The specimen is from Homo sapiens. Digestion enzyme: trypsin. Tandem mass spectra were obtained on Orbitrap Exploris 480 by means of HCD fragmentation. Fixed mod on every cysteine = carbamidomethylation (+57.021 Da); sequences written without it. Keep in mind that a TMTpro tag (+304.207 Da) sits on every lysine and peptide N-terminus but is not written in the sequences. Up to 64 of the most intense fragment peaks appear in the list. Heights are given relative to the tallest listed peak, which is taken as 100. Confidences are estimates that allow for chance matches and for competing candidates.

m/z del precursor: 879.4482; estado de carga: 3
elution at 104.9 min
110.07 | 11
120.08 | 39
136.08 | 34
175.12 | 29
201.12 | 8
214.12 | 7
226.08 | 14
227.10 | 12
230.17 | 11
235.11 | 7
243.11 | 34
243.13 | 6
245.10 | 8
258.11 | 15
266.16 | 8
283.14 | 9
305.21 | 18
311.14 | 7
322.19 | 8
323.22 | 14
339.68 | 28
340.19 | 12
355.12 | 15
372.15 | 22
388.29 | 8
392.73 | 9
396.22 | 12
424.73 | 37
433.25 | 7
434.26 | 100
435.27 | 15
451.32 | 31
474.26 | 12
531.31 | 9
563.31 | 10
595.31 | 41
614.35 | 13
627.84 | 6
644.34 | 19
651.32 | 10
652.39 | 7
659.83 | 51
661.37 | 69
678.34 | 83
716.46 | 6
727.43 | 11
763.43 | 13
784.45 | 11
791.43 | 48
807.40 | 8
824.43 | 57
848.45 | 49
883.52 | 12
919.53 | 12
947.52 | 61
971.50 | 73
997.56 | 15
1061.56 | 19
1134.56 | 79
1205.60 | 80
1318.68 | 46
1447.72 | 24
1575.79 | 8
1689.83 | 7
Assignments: {"y1": 175.12, "y2": 322.19, "y3": 435.27, "y5": 661.37, "y6": 824.43, "y7": 971.50, "y8": 1134.56, "y9": 1205.60, "y11": 1447.72, "y12": 1575.79, "y13": 1689.83, "b1": 434.26, "b2": 531.31, "b3": 678.34, "b4": 791.43, "b5": 848.45, "b6": 947.52, "b7": 1061.56, "y5-NH3": 644.34, "y6-NH3": 807.40, "b3-CH4SO": 614.35, "b4-CH4SO": 727.43, "b5-CH4SO": 784.45, "b6-CH4SO": 883.52, "b7-CH4SO": 997.56, "a4": 763.43, "a6": 919.53, "p²⁺": 1318.68, "internal VN": 214.12, "internal PE": 227.10, "internal AY": 235.11, "internal NQ": 243.11, "internal EL": 243.13, "internal PM(ox)": 245.10, "internal QE": 258.11, "internal YF-CO": 283.14, "internal YF": 311.14, "internal PEL": 340.19, "internal NQE": 372.15, "imm F": 120.08, "imm Y": 136.08, "whole tag": 305.21}
Leading candidate: EPM(ox)IGVNQELAYFYPELFR
Estimated confidence: near certain, 99%
Other contenders: none close
Modified residues: oxidation on M3
Elemental formula: C117[13C]7H183N25[15N]2O34S
Calculated mass: 2635.3317 Da
Precursor error: -3.4 ppm
Matched intensity: 77%
Cleavages seen: 16 of 18
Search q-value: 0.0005
Source protein: Alpha-S1-casein (CSN1S1, P02662)
Position in protein: 148-166
Organism: Bos taurus
Measured neutral mass: 2635.323 Da
Stretches of unproven order: E9-L10, P15-E16